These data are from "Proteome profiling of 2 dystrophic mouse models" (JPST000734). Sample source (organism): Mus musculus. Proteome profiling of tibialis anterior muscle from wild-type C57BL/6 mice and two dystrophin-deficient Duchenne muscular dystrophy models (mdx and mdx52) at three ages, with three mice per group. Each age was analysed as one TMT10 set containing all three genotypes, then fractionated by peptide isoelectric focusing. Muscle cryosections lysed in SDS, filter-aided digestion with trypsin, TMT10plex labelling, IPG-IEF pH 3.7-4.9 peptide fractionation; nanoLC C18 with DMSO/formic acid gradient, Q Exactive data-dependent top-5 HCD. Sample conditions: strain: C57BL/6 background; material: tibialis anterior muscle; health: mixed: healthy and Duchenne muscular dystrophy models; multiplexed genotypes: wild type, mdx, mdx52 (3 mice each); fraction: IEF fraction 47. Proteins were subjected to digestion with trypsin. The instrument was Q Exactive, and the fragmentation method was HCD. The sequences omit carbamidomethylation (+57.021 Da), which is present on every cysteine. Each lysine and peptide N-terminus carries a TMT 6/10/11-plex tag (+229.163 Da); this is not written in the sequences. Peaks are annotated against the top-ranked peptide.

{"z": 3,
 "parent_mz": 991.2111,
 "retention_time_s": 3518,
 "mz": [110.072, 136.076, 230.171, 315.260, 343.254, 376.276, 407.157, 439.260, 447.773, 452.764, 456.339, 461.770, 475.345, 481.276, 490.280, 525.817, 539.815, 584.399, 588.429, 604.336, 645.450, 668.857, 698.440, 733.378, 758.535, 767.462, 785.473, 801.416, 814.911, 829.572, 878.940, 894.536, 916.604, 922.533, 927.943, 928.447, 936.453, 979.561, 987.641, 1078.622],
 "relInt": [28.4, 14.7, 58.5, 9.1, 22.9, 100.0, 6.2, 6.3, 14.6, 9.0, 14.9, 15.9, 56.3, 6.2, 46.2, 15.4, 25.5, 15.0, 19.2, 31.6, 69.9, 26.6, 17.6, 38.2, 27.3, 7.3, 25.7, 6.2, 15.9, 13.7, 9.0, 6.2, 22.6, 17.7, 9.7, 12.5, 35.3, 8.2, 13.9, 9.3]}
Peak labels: {"y1": 376.28, "y2": 475.35, "y3": 588.43, "y4": 645.45, "y5": 758.54, "y6": 829.57, "y7": 916.60, "y8": 987.64, "b1": 343.25, "b2": 456.34, "b3": 584.40, "b4": 698.44, "b5": 785.47, "b6": 922.53, "b6++": 461.77, "b7": 979.56, "b7++": 490.28, "b8": 1078.62, "b8++": 539.82, "b9++": 604.34, "b10++": 668.86, "b11++": 733.38, "b12++": 814.91, "b13++": 878.94, "b14++": 936.45, "b5-H2O": 767.46, "b6-H2O++": 452.76, "b7-H2O++": 481.28, "b14-NH3++": 927.94, "a1": 315.26, "a6": 894.54, "int(YQD)": 407.16, "immonium H": 110.07, "immonium Y": 136.08, "cleaved tag": 230.17, "b14-NH3++ 13C": 928.45}
First choice: ILQNSHGVEEEYQDLASALGLVK
Assignment confidence: very high, 99%
Alternative assignments: none found
PTMs: only the fixed ones
Theoretical neutral mass: 2970.6068 Da
Mass error: +1.6 ppm
Matched intensity: 95%
Cleavages seen: 22 of 22
Measured neutral mass: 2970.611 Da
Stretches of unproven order: none